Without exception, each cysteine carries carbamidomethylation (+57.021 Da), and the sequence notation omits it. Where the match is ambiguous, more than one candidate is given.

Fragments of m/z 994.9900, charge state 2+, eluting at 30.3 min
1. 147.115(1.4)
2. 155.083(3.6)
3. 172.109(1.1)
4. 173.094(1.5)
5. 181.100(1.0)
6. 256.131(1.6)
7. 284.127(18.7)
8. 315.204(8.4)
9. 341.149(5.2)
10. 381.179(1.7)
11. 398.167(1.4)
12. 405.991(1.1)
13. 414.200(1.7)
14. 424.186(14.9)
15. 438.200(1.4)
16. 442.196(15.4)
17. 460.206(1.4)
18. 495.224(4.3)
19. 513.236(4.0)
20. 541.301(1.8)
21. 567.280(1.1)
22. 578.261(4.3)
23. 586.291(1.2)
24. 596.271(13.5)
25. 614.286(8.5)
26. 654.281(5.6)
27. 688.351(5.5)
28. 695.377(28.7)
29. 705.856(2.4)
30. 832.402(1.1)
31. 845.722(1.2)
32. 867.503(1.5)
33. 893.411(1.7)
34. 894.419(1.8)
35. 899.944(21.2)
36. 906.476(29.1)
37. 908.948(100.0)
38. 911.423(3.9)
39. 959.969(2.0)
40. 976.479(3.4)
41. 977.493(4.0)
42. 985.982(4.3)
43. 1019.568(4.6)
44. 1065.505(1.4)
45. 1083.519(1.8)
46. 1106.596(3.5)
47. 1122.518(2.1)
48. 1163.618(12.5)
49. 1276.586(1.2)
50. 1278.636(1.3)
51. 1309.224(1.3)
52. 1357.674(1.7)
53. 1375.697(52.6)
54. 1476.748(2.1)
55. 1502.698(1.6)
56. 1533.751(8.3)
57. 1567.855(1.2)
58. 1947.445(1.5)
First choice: ATPGEGTPDGSLPNPGPEPAK (almost certain)
PTMs: none
Theoretical neutral mass: 1987.9487 Da
Precursor error: +8.4 ppm
Bond coverage: 13 of 20
Protein: Class A basic helix-loop-helix protein 15 (BHLHA15, Q7RTS1)
Position in protein: 19-39
Taxon: Homo sapiens
Labelled peaks:
147.115	y1 +K
315.204	y3 +PA
541.301	y5 +PE
695.377	y7 +PG
906.476	y9 +PN
1019.568	y10 +L
1106.596	y11 +S
1163.618	y12 +G
1278.636	y13 +D
1375.697	y14 +P
688.351	y14²⁺
1476.748	y15 +T
1533.751	y16 +G
908.948	y19²⁺ +PGE
173.094	b2 +AT
513.236	b6
614.286	b7 +T
1083.519	b12
1357.674	y14-H2O
899.944	y19-H2O²⁺
155.083	b2-H2O
438.200	b5-H2O
495.224	b6-H2O
596.271	b7-H2O
1065.505	b12-H2O
1276.586	b14-H2O
586.291	a7
985.982	p-H2O²⁺
256.131	int TPG
284.127	int PGE
341.149	int PGEG
381.179	int PGPE
442.196	int PGEGT
567.280	int PDGSLP

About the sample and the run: The sample was prepared from Homo sapiens. Peptides were fragmented with HCD.